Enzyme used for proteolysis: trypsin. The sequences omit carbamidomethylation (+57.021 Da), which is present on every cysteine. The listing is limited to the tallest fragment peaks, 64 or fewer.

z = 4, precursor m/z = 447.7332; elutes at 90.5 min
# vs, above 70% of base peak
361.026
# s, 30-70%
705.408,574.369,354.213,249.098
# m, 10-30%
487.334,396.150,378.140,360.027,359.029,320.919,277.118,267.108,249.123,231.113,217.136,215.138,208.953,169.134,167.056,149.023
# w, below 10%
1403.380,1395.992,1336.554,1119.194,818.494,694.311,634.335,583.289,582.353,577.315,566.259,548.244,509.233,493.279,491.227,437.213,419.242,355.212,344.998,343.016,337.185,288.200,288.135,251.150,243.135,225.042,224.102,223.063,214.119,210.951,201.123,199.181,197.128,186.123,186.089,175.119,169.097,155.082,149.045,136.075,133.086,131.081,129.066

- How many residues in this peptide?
  15 amino acid residues.

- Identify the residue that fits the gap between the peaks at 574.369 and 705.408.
  gap=131.039; residue=methionine (M); residue mass=131.040

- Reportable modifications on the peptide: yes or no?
  No reportable modification.

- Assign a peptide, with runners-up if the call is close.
  EHELGQFELMSALRK
P(correct): 99%

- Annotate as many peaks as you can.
  249.098 [b2-18], 267.108 [b2], 378.140 [b3-18], 396.150 [b3], 437.213 [internal HELG], 487.334 [y4], 491.227 [b4-18], 509.233 [b4], 548.244 [b5-18], 566.259 [b5], 574.369 [y5], 694.311 [b6], 705.408 [y6], 818.494 [y7]

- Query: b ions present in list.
  b2, b3, b4, b5 and b6.